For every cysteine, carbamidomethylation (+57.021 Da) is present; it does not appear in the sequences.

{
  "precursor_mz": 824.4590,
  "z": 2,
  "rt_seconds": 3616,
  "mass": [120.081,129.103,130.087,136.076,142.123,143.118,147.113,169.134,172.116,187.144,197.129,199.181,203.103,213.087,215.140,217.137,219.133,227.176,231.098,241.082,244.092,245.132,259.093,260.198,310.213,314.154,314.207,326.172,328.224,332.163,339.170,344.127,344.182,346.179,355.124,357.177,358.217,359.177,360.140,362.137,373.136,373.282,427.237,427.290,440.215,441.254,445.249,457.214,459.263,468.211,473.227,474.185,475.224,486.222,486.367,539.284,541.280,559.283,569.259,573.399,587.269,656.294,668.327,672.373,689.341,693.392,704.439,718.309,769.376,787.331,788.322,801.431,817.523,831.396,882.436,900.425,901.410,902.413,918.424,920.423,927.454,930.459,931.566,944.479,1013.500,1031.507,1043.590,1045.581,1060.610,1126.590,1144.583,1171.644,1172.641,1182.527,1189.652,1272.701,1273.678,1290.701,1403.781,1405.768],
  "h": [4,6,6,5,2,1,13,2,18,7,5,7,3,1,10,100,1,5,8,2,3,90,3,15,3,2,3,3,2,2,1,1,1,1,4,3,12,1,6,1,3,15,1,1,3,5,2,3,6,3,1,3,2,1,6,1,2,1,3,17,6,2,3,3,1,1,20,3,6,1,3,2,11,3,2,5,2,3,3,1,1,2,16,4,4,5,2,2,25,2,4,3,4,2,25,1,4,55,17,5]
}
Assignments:
147.113,y1
260.198,y2
373.282,y3
486.367,y4
573.399,y5
704.439,y6
817.523,y7
931.566,y8
1060.610,y9
1189.652,y10
1290.701,y11
1403.781,y12
245.132,b2
358.217,b3
459.263,b4
831.396,b7
944.479,b8
129.103,y1-H2O
130.087,y1-NH3
1043.590,y9-NH3
1171.644,y10-H2O
1272.701,y11-H2O
1273.678,y11-NH3
693.392,y12-H2O++
441.254,b4-H2O
927.454,b8-NH3
217.137,a2
187.144,int. IT-CO
197.129,int. IT-H2O
199.181,int. LI-CO
203.103,int. TE-CO
213.087,int. TE-H2O
215.140,int. IT
227.176,int. LI
231.098,int. TE
241.082,int. EE-H2O
244.092,int. EN
259.093,int. EE
310.213,int. LIT-H2O
314.154,int. LMS-H2O
314.207,int. SII
326.172,int. ITE-H2O
328.224,int. LIT
332.163,int. LMS
339.170,int. ENL-H2O
344.182,int. ITE
355.124,int. EEN-H2O
357.177,int. ENL
359.177,int. NLM
360.140,int. TEE
373.136,int. EEN
427.290,int. SIII
445.249,int. LMSI
473.227,int. ITEE
474.185,int. TEEN
486.222,int. EENL
1172.641,y10-H2O isotope
Assignment: MLITEENLMSIIIK - 99%
Mods: none; Molecular formula: C73H130N16O22S2; Calculated monoisotopic mass: 1646.8987 Da; Intensity explained: 82%; Cleavages seen: 12 of 13; Protein: E3 ubiquitin-protein ligase UBR2 (UBR2, Q8IWV8); Protein positions: 430-443; Observed mass: 1646.903 Da; Order not fixed by the main ion series: M1-L2

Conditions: Species of origin: Homo sapiens. Proteolysis: trypsin. The peptide ions were fragmented by HCD.